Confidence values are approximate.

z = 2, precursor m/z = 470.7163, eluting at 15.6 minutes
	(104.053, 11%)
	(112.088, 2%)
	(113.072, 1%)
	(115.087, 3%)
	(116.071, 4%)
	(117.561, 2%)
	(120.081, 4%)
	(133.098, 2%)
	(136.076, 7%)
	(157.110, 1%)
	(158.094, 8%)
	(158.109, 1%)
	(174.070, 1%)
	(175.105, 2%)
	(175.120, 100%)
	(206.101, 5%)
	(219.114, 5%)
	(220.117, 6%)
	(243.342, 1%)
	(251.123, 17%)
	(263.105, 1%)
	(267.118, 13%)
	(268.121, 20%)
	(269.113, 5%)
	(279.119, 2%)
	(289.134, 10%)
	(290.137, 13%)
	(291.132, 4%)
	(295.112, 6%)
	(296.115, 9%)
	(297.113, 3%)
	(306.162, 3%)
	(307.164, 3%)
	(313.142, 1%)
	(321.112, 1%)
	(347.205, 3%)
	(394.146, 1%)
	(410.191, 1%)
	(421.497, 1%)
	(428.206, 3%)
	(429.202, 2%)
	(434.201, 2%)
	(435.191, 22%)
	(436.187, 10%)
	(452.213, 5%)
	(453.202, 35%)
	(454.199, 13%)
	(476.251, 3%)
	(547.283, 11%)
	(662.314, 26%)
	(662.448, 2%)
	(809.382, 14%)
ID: MFDAETAR (confidence 0.99)
Modifications: none | Formula: C39H61N11O14S | Monoisotopic mass: 939.4120 Da | Precursor error: +6.4 ppm | Bonds covered: 6 of 7 | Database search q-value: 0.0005 | Protein match: short-chain-enoyl-CoA hydratase (SAMN02745219_02857, A0A1M6KEN0) | Protein positions: 167-174 | Specificity: one end was not made by the enzyme | Order taken from the database: T6-A7
Marked peaks: 104.053 -> immonium M, 112.088 -> immonium R-NH3, 120.081 -> immonium F, 157.110 -> y1-H2O, 158.094 -> y1-NH3, 175.120 -> y1, 251.123 -> a2, 263.105 -> int(FD), 279.119 -> b2, 347.205 -> y3, 394.146 -> b3, 476.251 -> y4, 547.283 -> y5, 662.314 -> y6, 809.382 -> y7

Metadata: The sample was prepared from Desulfofundulus sp. TPOSR. Sample conditions: strain: TPOSR (DSM 110707); genome: GCF_011393055.1; material: cells; treatment: methanol (20 mM) as electron donor; time: mid-exponential phase. Cleaved with trypsin. Run on Orbitrap Exploris 480, fragmented with HCD.